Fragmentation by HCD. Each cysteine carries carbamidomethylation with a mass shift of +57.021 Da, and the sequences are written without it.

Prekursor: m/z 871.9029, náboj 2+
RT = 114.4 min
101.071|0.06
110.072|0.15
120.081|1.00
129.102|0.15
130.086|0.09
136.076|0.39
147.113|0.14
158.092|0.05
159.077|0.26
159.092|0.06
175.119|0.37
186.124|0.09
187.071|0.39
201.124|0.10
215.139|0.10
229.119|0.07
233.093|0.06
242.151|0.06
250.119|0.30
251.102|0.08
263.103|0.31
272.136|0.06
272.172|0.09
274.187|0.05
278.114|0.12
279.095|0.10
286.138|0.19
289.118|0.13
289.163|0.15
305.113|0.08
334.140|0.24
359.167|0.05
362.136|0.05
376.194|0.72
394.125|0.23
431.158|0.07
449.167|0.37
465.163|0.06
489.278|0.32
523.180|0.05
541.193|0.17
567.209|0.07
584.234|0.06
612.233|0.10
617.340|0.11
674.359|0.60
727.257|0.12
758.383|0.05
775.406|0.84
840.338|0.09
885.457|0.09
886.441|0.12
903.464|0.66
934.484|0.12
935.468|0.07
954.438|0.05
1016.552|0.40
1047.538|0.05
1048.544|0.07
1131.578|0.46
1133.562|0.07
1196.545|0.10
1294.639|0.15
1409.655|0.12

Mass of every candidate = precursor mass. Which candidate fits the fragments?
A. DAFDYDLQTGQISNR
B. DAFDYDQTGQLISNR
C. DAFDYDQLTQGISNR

Option: A; peptide: DAFDYDLQTGQISNR. Looking at matched b and y ions, we get 18 for A, 13 for B and 15 for C.

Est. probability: 99%
Interpreted peaks: 120.081 (immonium F), 775.406 (y7), 376.194 (y3), 903.464 (y8), 674.359 (y6), 1131.578 (y10), 1016.552 (y9), 187.071 (b2), 136.076 (immonium Y), 449.167 (b4), 175.119 (y1), 489.278 (y4), 263.103 (int. FD), 159.077 (a2), 334.140 (b3), 394.125 (int. DYD), 541.193 (int. FDYD), 1294.639 (y11), 289.163 (y2), 727.257 (b6), 886.441 (y8-NH3), 1409.655 (y12), 617.340 (y5), 612.233 (b5), 279.095 (int. DY), 201.124 (int. IS), 885.457 (y8-H2O), 840.338 (b7), 251.102 (int. DY-CO), 229.119 (int. DL), 431.158 (b4-H2O), 242.151 (int. LQ), 101.071 (immonium Q), 584.234 (a5), 272.136 (y2-NH3), 758.383 (y7-NH3), 359.167 (y3-NH3), 158.092 (y1-NH3)